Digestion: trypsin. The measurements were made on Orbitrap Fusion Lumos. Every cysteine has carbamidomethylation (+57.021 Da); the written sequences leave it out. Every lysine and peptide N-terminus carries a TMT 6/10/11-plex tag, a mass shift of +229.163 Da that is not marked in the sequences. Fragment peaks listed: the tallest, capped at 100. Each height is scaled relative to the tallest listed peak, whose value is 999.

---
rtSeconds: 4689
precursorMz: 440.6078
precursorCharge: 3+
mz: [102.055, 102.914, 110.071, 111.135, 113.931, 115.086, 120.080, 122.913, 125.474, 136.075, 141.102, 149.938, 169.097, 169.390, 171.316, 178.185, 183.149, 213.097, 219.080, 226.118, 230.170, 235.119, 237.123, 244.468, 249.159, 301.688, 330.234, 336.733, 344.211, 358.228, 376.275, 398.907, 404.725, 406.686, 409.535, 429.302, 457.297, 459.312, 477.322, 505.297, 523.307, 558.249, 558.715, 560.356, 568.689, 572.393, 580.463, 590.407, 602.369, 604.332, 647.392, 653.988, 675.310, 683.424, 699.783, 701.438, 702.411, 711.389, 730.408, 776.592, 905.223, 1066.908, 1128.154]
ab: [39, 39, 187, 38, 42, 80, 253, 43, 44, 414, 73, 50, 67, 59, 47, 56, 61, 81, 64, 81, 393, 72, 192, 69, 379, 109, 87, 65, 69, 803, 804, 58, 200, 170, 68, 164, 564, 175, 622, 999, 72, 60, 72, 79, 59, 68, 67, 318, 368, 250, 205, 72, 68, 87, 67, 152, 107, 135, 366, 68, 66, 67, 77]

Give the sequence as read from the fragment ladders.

With m/z 440.6078 and charge 3+, the precursor has a neutral mass of 1318.802 Da.

In the y series, reading runs from the C-terminus and begins at water plus a proton (19.018):
y1 376.275: +357.257 = K(+229.16)
y2 477.322: +101.047 = T
y3 590.407: +113.085 = L/I
Remainder from the last y ion to MH+: 729.40 = an open gap

With a proton (1.007) as the starting point, the b ladder from the N-terminus reads:
b1 358.228: +357.221 = Q with the terminal +229.16
b2 505.297: +147.069 = F
b4 730.408: +225.111 = possibly P + Q
Beyond the last b ion, up to the whole peptide (MH+, less water): 571.39 = an open gap

These steps get as far as QF[225.111 Da]LTK, leaving the gaps open. L stands for leucine or isoleucine, which have the same mass.

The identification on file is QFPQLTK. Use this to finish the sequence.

225.111 = PQ (calculated 225.111)
Its calculated mass is 1318.801 Da, and the precursor gives 1318.802.

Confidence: high, 95%
Peaks accounted for: 505.297 b2, 376.275 y1, 358.228 b1, 477.322 y2, 230.170 cleaved tag, 730.408 b4, 590.407 y3, 120.080 Imm-F, 459.312 y2-18, 701.438 y4-17, 702.411 a4, 330.234 a1, 226.118 int. PQ, 572.393 y3-18